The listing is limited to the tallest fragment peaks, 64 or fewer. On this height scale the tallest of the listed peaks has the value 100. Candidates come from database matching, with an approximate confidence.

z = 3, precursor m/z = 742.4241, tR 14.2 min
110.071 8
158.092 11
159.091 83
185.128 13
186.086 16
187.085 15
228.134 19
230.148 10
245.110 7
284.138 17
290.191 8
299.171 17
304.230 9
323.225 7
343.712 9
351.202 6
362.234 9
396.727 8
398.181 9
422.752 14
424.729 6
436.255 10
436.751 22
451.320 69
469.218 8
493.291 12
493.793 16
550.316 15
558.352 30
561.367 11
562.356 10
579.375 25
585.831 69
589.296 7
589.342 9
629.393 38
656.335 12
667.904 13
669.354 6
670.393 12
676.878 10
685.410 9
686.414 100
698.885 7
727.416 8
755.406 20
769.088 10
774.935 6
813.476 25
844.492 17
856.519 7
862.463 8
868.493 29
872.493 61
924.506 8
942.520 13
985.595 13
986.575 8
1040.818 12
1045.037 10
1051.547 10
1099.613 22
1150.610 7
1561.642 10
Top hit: [TMTpro]-GPVAGWINALEAYQK[TMTpro]
Estimated probability: 99%
Mods: a TMTpro tag on the N-terminus and a TMTpro tag on K15; Calculated monoisotopic mass: 2224.2501 Da; Share of listed intensity explained: 54%; Protein: Cytosolic non-specific dipeptidase (CNDP2, Q96KP4); Taxon: Homo sapiens; Neutral mass: 2224.250 Da
Matched peaks: 158.092: internal-NA-CO, 159.091: imm W, 185.128: internal-AL, 186.086: internal-NA, 228.134: internal-IN, 290.191: y2++, 299.171: internal-INA, 362.234: b1, 451.320: y1, 558.352: b3, 561.367: y2-H2O, 562.356: y2-NH3, 579.375: y2, 629.393: b4, 686.414: b5, 813.476: y4, 844.492: a6, 872.493: b6, 924.506: y5-H2O, 942.520: y5, 1099.613: b8

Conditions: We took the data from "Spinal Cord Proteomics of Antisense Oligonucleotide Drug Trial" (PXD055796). The sample was obtained from Homo sapiens. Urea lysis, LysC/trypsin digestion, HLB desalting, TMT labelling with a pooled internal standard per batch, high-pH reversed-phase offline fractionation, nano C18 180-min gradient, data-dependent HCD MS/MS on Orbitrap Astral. Conditions of this sample: run type: fraction series; material: spinal cord tissue; extract: high-pH reversed-phase peptide fraction; fraction: 25. The protein sample was treated with trypsin for digestion. MS2 spectra: HCD, acquired on Orbitrap Astral.